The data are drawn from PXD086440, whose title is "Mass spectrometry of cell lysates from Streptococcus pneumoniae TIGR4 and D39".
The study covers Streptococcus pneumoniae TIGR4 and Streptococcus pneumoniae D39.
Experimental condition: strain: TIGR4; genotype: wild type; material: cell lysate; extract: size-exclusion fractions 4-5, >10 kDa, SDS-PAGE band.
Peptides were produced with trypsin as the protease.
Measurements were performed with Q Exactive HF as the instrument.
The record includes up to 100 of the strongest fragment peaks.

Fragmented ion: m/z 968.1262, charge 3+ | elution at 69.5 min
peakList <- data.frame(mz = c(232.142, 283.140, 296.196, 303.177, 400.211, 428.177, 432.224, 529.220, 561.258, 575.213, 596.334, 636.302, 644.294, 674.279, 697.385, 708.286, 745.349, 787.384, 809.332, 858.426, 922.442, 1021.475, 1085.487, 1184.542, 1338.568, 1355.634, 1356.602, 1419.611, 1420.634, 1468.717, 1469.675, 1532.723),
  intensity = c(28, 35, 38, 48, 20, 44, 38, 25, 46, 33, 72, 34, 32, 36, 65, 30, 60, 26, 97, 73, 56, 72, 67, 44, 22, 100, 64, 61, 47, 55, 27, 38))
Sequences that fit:
- DGKPVVTPSQDM(+15.99)VLGNYYLTM(+15.99)EEAGR, 99%
Modified residues: oxidation on M12 and oxidation on M21
Error: +1.5 ppm
Bonds covered: 13 of 25
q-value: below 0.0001
Protein: DNA-directed RNA polymerase subunit beta' (rpoC, Q04IK7)
Residues: 485-510
Peaks accounted for:
mz,ion
232.142,y2
303.177,y3
432.224,y4
561.258,y5
708.286,y6
809.332,y7
922.442,y8
1085.487,y9
1419.611,y12
1532.723,y13
596.334,b6
697.385,b7
636.302,b12^2
644.294,y6-CH4SO
745.349,y7-CH4SO
858.426,y8-CH4SO
283.140,b3-H2O
1355.634,b25-H2O^2
296.196,internal PVV
428.177,internal PSQD
575.213,internal PSQDM(+15.99)
674.279,internal PSQDM(+15.99)V